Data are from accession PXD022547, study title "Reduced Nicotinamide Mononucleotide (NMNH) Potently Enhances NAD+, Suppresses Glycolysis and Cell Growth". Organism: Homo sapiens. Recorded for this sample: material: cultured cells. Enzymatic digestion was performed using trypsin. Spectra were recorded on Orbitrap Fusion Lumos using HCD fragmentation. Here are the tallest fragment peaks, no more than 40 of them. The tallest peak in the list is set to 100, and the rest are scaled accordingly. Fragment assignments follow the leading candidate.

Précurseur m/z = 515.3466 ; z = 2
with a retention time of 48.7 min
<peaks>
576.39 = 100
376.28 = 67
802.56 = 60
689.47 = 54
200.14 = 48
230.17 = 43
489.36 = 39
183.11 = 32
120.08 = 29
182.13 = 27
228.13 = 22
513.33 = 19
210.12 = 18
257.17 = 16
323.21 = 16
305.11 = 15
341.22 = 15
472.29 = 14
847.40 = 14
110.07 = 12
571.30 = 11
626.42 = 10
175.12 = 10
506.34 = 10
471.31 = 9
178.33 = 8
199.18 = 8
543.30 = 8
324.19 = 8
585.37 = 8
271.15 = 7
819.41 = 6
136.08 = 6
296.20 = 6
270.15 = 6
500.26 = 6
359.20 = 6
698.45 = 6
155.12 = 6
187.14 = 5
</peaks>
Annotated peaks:
576.39  y3
376.28  y1
802.56  y5
689.47  y4
200.14  a2
230.17  intact tag
489.36  y2
228.13  b2
210.12  b2-H2O
323.21  b3-H2O
341.22  b3
506.34  p-H2O++
324.19  b3-NH3
Interpretation: QVLLSLK[TMT6plex]
Confidence: near certain
Formula: C45[13C]4H89N10[15N]O12
Matched intensity: 62%
Bonds covered: 5 of 6
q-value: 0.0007
From protein: Chondroitin sulfate proteoglycan 4 (CSPG4, Q6UVK1)
Taxon: Homo sapiens